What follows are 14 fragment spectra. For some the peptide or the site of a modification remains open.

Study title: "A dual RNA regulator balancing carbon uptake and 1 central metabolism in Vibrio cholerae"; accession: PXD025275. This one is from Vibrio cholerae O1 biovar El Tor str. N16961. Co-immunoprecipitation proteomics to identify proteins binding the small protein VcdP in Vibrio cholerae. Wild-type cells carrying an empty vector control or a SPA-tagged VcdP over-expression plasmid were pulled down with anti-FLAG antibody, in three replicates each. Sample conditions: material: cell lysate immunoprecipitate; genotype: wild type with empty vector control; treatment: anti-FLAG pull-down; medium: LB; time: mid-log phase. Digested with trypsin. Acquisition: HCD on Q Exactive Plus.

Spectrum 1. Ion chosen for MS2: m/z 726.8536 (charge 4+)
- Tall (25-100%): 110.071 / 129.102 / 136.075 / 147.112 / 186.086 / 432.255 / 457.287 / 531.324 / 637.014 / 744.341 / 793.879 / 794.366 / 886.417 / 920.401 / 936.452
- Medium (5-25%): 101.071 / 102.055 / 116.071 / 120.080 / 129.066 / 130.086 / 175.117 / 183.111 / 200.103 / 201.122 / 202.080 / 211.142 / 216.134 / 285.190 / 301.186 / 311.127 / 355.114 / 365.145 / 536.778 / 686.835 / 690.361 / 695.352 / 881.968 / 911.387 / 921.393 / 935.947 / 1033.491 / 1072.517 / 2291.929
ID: AGAINSYNEIVGQVDANDTRENDGKPR at M+1
Match confidence: fairly confident
Modifications: none
Molecular formula: C119H191N39O46
Backbone bonds with an ion: 11 of 26
Order taken from the database: A1-G2, I4-E9, G12-Q13, A16-D18, T19-D23, G24-P26
Ion assignments:
136.075,Imm-Y
936.452,y17(2+) iso1
886.417,y16(2+)
457.287,y4
920.401,b9
744.341,y13(2+)
793.879,y14(2+)
186.086,internal GQ
935.947,y17(2+)
686.835,y12(2+)
200.103,b3
101.071,a2
1033.491,b10
536.778,y9(2+)
102.055,Imm-E
129.066,b2
202.080,internal NS
175.117,y1
365.145,internal NSY

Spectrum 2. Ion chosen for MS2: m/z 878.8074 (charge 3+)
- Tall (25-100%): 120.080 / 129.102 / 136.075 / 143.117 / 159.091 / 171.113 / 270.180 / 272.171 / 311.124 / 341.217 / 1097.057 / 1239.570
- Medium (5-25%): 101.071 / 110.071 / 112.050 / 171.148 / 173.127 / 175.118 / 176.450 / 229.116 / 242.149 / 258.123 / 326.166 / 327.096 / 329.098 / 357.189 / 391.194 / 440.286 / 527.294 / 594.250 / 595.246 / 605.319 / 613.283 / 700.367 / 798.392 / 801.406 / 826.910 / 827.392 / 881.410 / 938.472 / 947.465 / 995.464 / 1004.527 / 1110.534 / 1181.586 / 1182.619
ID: AVVVAWIQIGDLKEQTEFTLTDR at M+2
Match confidence: confident
Modifications: none
Molecular formula: C119H190N30O37
Backbone bonds with an ion: 11 of 22
Order taken from the database: A1-V2, V4-A5, W6-I7, Q8-I9, D11-K13, Q15-F18, T19-L20, T21-D22
Ion assignments:
270.180,b3
171.113,b2
120.080,Imm-F
159.091,Imm-W
143.117,a2
1239.570,y10
1097.057,y18(2+)
938.472,y16-H2O(2+)
440.286,b5
242.149,internal IQ
391.194,y3
175.118,y1
1110.534,y9
826.910,y14(2+)
605.319,y5
947.465,y16(2+)
798.392,y13(2+)
229.116,internal DL
258.123,internal AW
357.189,internal VAW
101.071,Imm-Q

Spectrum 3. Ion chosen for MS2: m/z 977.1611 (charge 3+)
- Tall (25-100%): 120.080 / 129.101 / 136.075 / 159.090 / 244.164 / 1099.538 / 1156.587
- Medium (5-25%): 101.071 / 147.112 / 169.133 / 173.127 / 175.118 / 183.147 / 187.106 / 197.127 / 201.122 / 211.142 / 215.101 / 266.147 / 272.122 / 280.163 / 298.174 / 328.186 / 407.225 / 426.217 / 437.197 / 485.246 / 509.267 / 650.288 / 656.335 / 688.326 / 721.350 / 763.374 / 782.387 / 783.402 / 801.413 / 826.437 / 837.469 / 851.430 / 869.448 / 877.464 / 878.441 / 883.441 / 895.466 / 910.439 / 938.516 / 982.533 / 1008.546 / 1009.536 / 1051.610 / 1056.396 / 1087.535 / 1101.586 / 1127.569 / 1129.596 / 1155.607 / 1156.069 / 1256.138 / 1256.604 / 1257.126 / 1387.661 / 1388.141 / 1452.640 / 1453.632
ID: GVDFSILGLSETDKTTGVNFGLFFGASK plus a sodium ion in place of a proton (+21.982 Da), site not determined
Match confidence: tentative
Ion assignments:
120.080,Imm-F
129.101,a2
1099.538,y21(2+)
272.122,b3
1156.069,y22(2+)
895.466,y17(2+)
147.112,y1
1256.138,y24(2+)
509.267,y5
826.437,y8
1087.535,y10
656.335,y6

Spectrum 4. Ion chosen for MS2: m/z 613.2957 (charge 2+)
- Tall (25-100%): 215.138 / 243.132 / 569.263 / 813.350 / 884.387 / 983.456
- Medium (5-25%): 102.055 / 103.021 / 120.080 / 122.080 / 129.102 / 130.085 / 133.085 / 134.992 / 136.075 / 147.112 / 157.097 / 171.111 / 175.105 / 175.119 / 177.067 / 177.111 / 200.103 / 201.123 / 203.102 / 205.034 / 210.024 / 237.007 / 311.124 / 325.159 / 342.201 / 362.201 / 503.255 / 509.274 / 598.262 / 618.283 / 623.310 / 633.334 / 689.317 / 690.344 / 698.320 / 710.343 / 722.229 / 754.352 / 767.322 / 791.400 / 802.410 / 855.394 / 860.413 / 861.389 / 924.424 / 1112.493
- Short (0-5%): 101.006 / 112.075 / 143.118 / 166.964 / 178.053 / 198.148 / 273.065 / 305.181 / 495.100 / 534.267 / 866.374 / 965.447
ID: IEVACSNFGGTK
Match confidence: confident
Modifications: none
Molecular formula: C52H84N14O18S
Mass error: -3.3 ppm
Backbone bonds with an ion: 10 of 11
Order taken from the database: G10-T11
Ion assignments:
243.132,b2
884.387,y9
983.456,y10
215.138,a2
813.350,y8
710.343,y7
1112.493,y11
130.085,y1-NH3
362.201,y4
342.201,b3
509.274,y5
171.111,internal VA
102.055,Imm-E
623.310,y6
129.102,y1-H2O
120.080,Imm-F
147.112,y1
965.447,y10-H2O
143.118,internal VA-CO
866.374,y9-H2O
305.181,y3

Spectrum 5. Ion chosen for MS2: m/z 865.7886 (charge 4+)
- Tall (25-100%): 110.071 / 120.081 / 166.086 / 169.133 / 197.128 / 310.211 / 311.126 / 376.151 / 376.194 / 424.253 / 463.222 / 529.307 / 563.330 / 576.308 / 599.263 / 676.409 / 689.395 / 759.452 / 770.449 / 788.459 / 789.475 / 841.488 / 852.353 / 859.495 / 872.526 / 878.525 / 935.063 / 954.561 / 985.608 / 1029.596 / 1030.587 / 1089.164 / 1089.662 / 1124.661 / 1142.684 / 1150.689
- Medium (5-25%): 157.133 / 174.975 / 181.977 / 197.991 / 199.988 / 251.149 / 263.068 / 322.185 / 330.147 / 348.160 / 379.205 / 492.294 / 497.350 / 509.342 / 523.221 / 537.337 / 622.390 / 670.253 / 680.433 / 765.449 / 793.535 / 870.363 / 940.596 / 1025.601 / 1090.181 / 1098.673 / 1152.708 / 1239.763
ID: IPVNIVELFVIFILRTLITLPVIAAVAHLLF at M+2
Match confidence: fairly confident
Modifications: none
Molecular formula: C172H281N37O37
Backbone bonds with an ion: 13 of 30
Order taken from the database: I1-V3, V6-E7, I11-L20, P21-V22, A25-A27, H28-L30
Ion assignments:
120.081,Imm-F
166.086,y1
1124.661,b10
1089.662,b19-NH3(2+)
310.211,b3
1150.689,y11
770.449,y7
878.525,b8
424.253,b4
110.071,Imm-H
954.561,y9
1089.164,b19-H2O(2+)
841.488,y8
529.307,y4
765.449,b7
322.185,internal AHL
537.337,b5
1025.601,b9
509.342,a5
379.205,internal AVAH

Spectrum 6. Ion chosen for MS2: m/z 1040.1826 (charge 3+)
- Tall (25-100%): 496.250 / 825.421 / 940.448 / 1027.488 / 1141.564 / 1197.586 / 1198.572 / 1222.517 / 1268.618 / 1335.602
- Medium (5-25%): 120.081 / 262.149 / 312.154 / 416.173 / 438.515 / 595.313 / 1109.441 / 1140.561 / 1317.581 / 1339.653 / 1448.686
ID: AFGTLEDEMDILLIDTAAGISDMVVSFSR at M+2
Match confidence: confident
Modifications: none
Molecular formula: C136H218N32O47S2
Backbone bonds with an ion: 14 of 28
Order taken from the database: A1-D10, I14-T16, M23-V24, S26-F27, S28-R29
Ion assignments:
1197.586,y11
1027.488,y9
1268.618,y12
496.250,y4
1222.517,b11
940.448,y8
1335.602,b12
825.421,y7
1141.564,y10 iso1
120.081,Imm-F
1140.561,y10
595.313,y5
1109.441,b10
1339.653,y13
1317.581,b12-H2O
1448.686,b13
262.149,y2

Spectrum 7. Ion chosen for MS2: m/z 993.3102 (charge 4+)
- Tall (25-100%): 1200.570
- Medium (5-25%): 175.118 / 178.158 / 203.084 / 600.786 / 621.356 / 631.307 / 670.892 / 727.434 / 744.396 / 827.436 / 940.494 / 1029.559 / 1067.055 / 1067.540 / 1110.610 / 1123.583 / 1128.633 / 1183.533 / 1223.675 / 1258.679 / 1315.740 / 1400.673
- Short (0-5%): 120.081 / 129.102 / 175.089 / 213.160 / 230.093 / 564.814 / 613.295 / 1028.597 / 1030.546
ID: MAIDSLITIAVLVLAVVIFISSAVKTVPQGNNWTVER at M+2
Match confidence: fairly confident
Modifications: none
Molecular formula: C182H303N45O51S
Backbone bonds with an ion: 10 of 36
Order taken from the database: M1-A2, I3-L6, T8-A10, L12-V17, F19-K25, T26-V27, P28-E36
Ion assignments:
1200.570,y10
600.786,y10(2+)
203.084,b2
1128.633,b11
744.396,b7
827.436,b8-H2O
1067.055,y19(2+)
1123.583,y20(2+)
1400.673,y12
175.118,y1
1110.610,b11-H2O
631.307,b6
1029.559,b10
1183.533,y10-NH3
175.089,a2
613.295,b6-H2O
213.160,internal VL
120.081,Imm-F

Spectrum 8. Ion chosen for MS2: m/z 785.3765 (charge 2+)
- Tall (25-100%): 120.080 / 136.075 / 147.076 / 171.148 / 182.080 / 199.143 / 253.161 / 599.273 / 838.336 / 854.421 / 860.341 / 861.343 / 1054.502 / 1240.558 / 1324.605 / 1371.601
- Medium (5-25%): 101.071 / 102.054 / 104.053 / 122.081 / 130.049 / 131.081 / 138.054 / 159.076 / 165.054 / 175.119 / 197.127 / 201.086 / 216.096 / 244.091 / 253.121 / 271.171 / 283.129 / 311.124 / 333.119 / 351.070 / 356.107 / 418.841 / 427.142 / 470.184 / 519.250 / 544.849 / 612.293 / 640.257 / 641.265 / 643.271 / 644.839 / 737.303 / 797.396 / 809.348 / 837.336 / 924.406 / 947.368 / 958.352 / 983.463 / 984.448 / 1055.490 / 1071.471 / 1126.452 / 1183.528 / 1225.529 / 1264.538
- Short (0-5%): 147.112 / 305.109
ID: VVMGEAEGTLISDVQ with a sodium ion in place of a proton (+21.982 Da); the site is not settled
Match confidence: fairly confident
Ion assignments:
171.148,a2
199.143,b2
1240.558,y12
1371.601,y13
1054.502,y10
147.076,y1
854.421,y8
1324.605,b13
470.184,y4
983.463,y9
130.049,y1-NH3
104.053,Imm-M
1183.528,y11
102.054,Imm-E
797.396,y7
101.071,Imm-Q

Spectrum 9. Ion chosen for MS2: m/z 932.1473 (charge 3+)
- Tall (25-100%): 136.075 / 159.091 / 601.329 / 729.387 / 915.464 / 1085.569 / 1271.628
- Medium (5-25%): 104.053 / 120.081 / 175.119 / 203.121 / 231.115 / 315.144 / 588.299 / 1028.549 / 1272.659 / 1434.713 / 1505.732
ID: MVMGMGALTVLAIAYWGIWQPLSER at M+1
Match confidence: fairly confident
Modifications: none
Molecular formula: C129H201N31O32S3
Backbone bonds with an ion: 8 of 24
Order taken from the database: M1-V2, M3-A14, Y15-W16, P21-E24
Ion assignments:
1085.569,y9
601.329,y5
159.091,Imm-W
915.464,y7
729.387,y6
136.075,Imm-Y
203.121,a2
1028.549,y8
104.053,Imm-M
231.115,b2
1434.713,y11
175.119,y1
315.144,internal WQ

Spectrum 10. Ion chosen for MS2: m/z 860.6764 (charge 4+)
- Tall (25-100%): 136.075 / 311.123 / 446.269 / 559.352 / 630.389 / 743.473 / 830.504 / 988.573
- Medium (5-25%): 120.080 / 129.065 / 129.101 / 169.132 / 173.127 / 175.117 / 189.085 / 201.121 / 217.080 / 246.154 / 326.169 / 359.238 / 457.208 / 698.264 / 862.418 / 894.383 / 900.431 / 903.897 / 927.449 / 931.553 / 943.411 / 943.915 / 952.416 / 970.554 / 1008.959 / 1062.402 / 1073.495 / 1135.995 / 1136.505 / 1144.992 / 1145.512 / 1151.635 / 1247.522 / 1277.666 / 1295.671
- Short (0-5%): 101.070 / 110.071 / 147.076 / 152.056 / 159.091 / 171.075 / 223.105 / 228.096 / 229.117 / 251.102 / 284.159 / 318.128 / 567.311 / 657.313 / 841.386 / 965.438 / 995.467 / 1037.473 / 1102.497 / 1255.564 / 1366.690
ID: SETQN(+0.98)HNSYGKPVEMTVIGAGSYGTSLAISLAR
Match confidence: leaning
Competing matches: SETQ(+0.98)NHNSYGKPVEMTVIGAGSYGTSLAISLAR [doubtful]; SETQNHN(+0.98)SYGKPVEMTVIGAGSYGTSLAISLAR [doubtful]
Same sequence; the site is what is uncertain.
Ion assignments, assuming the first:
630.389,y6
136.075,Imm-Y
988.573,y10
559.352,y5
446.269,y4
830.504,y8
743.473,y7
931.553,y9
1136.505,b22-NH3(2+)
1151.635,y11
359.238,y3
201.121,internal TV
952.416,b17(2+)
970.554,y10-H2O
175.117,y1
217.080,b2
1062.402,b9
246.154,y2
894.383,b16-NH3(2+)
1008.959,b18(2+)
326.169,internal PVE
943.915,b17-NH3(2+)
173.127,internal TV-CO
1247.522,b11
189.085,a2
698.264,b6
943.411,b17-H2O(2+)
1277.666,y13-H2O
457.208,internal PVEM
129.065,internal GA
251.102,internal SY
110.071,Imm-H
318.128,b3
223.105,internal SY-CO
101.070,Imm-Q
1037.473,b19(2+)
567.311,y11-H2O(2+)
229.117,internal VE

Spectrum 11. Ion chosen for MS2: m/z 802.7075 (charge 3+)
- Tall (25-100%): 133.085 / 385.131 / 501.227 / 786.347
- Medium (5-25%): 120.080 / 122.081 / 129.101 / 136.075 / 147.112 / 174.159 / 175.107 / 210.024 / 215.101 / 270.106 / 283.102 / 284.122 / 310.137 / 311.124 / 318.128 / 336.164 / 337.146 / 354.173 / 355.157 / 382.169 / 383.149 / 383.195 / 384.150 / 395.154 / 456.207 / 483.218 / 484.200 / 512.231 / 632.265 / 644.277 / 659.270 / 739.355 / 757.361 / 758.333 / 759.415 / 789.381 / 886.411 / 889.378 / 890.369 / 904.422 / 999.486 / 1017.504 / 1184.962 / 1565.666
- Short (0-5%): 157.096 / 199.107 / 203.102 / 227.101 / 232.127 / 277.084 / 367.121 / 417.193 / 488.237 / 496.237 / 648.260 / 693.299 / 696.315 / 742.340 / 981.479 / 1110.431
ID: TTDVTGSIELPEGVEM(+15.99)VMPGDNV
Match confidence: tentative
Competing matches: TTDVTGSIELPEGVEMVM(+15.99)PGDNV [doubtful]
Same sequence; the site is what is uncertain.
Ion assignments, assuming the first:
501.227,y5
384.150,internal PGDN
318.128,b3
512.231,internal PEGVE
904.422,b9
886.411,b9-H2O
1017.504,b10
270.106,internal PGD
284.122,internal PEG
483.218,y5-H2O
757.361,b8-H2O
999.486,b10-H2O
659.270,internal PEGVEM(+15.99)
175.107,a2
484.200,y5-NH3
632.265,y6
215.101,y2-NH3
417.193,b4
203.102,b2
232.127,y2

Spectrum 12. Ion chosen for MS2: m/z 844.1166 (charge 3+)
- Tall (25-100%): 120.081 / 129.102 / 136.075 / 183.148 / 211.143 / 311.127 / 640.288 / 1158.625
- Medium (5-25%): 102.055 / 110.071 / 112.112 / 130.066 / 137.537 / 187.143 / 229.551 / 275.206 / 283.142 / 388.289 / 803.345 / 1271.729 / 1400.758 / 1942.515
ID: (+26.02)-IAEDNAYITIELNTNNEVVIKK
Match confidence: tentative
Ion assignments:
640.288,b6
183.148,a2
136.075,Imm-Y
211.143,b2
129.102,y1-H2O
1158.625,y10
1400.758,y12
112.112,a1
1271.729,y11
275.206,y2
803.345,b7
388.289,y3
102.055,Imm-E

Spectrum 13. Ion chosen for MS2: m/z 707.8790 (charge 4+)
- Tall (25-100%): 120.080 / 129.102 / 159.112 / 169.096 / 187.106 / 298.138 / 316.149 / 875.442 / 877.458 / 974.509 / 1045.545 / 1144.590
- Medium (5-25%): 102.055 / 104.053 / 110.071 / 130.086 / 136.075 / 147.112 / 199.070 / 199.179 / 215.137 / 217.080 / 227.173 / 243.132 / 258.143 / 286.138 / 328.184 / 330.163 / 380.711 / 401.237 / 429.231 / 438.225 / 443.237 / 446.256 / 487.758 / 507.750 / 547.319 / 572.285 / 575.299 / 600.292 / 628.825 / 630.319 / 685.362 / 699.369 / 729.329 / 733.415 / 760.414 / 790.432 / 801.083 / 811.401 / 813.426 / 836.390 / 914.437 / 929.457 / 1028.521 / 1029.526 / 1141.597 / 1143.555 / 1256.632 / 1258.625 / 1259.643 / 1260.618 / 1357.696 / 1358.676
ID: VSEIINSESRLEVIDVAVN(+0.98)GKEAVEK
Match confidence: fairly confident
Modifications: deamidation on N19
Molecular formula: C121H206N32O45
Mass error: +1.9 ppm
Backbone bonds with an ion: 12 of 25
Order taken from the database: V1-S2, I5-E12, V13-I14, D15-V16, G20-K21, A23-E25
Ion assignments:
875.442,y8
298.138,b3-H2O
974.509,y9
129.102,y1-H2O
159.112,a2
1045.545,y10
187.106,b2
169.096,b2-H2O
316.149,b3
147.112,y1
330.163,internal SEI
215.137,internal EI-CO
102.055,Imm-E
760.414,y7
1259.643,y12
217.080,internal SE
243.132,internal EI
438.225,y8(2+)
429.231,b4
1028.521,y10-NH3
487.758,y9(2+)
328.184,internal VID
380.711,y7(2+)
199.070,internal SE-H2O
630.319,y12(2+)
199.179,internal II-CO
401.237,a4
575.299,y5
446.256,y4
258.143,y2-H2O
227.173,internal II
1357.696,b12
130.086,y1-NH3
286.138,internal DVA

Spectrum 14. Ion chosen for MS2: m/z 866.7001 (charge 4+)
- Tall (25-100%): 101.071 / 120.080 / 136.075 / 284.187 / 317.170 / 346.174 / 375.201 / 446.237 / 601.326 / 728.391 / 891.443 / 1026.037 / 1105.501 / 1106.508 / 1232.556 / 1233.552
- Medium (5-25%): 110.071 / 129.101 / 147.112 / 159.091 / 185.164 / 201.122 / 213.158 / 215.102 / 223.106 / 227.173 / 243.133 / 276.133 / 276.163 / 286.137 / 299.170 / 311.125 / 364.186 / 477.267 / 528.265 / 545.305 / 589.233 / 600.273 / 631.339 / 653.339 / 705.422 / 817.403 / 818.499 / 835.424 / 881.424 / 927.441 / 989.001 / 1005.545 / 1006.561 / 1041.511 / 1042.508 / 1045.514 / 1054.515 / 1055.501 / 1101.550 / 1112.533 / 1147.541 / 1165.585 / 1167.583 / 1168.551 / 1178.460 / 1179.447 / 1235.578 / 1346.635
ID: YSLLIEDVALQQNTLELNTHLYYPPASTQK at M+1
Match confidence: tentative
Competing matches: YSLLIEDVALQQNTLELN(+0.98)THLYYPPASTQK [doubtful]
Either deamidation, or the instrument picked a heavier isotope.
Ion assignments, assuming the first:
728.391,y7
136.075,Imm-Y
446.237,y8(2+)
346.174,b3-H2O
891.443,y8
101.071,Imm-Q
1054.515,y9
477.267,b4
364.186,b3
631.339,y6
147.112,y1
1167.583,y10
129.101,y1-H2O
881.424,y15(2+)
1045.514,y18(2+)
110.071,Imm-H
223.106,a2
286.137,internal DVA